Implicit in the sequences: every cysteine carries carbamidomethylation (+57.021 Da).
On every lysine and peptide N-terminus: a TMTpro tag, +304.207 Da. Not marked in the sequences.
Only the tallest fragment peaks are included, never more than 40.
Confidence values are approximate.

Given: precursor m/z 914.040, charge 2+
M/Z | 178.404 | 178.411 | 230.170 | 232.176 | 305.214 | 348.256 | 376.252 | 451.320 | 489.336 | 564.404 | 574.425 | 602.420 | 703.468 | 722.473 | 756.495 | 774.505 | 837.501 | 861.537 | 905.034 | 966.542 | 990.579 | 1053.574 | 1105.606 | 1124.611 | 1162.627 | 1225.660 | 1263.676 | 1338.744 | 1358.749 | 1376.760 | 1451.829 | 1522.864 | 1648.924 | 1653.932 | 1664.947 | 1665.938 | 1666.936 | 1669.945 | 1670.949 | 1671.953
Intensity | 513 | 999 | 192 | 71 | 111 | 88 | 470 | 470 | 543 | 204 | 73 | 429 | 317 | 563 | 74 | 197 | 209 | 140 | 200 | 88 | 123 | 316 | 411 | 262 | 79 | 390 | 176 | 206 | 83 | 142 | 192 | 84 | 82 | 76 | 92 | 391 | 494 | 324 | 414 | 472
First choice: ALLTASEDGTLK (confident, 99%)
Mods: only the fixed ones | Calculated monoisotopic mass: 1826.0646 Da | Bond coverage: 11 of 11 | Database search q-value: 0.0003 | Protein's organism: Homo sapiens | Neutral mass: 1826.065 Da | Specificity: one end was not made by the enzyme | Order not fixed by the main ion series: none
Peak assignments:
722.47: y4
489.34: b2
376.25: b1
451.32: y1
602.42: b3
1105.61: b8
1225.66: y9
703.47: b4
1053.57: y7
1124.61: y8
837.50: y5
1338.74: y10
564.40: y2
905.03: precursor-H2O(2+)
774.51: b5
1451.83: y11
1263.68: b10
1376.76: b11
861.54: b6
990.58: b7
305.21: tag ion
966.54: y6
348.26: a1
1358.75: b11-H2O
1162.63: b9
756.50: b5-H2O
574.43: a3

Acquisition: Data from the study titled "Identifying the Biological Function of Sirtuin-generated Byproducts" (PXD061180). The specimen is from Homo sapiens. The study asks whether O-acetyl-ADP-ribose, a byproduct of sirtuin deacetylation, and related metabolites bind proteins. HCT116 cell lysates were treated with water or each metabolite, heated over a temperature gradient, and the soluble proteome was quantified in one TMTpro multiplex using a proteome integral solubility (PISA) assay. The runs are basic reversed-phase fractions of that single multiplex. Sample conditions: strain: HCT116; material: cell lysate; extract: soluble fraction after 48-58 °C heat gradient; multiplexed treatments: water control, O-acetyl-ADP-ribose, ADP-ribose, nicotinamide, NAD, AMP (1 mM each). The peptides result from digestion with trypsin. Fragment spectra were generated by HCD and measured on Orbitrap Fusion Lumos.